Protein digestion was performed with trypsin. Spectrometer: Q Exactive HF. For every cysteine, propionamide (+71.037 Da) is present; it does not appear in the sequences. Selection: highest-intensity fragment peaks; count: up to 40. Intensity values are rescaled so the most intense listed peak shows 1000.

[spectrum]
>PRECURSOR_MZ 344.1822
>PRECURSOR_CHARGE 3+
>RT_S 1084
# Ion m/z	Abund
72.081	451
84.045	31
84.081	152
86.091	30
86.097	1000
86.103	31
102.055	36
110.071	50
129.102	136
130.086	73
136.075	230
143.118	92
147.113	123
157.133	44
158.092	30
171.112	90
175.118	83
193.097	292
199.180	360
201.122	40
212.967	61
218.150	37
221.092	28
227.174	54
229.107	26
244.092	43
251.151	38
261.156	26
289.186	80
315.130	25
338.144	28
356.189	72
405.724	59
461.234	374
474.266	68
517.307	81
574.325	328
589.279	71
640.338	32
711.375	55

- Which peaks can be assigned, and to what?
  y1 +K 147.11
y2 +N 261.16
y5 +EHL 640.34
y6 +A 711.38
y6^2+ 356.19
y7^2+ +V 405.72
b2 +GY 221.09
y1-18 129.10
y1-17 130.09
a2 193.10
internal VA-28 143.12
internal VA 171.11
internal HL 251.15
internal AEH 338.14
Imm-V 72.08
Imm-E-18 84.05
Imm-K-17 84.08
Imm-L/I 86.10
Imm-E 102.06
Imm-H 110.07
Imm-Y 136.08

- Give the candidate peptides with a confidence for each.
  GYVAEHLNK (99%)

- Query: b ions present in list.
  b2.

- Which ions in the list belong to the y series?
  y1, y2, y5, y6 and y7.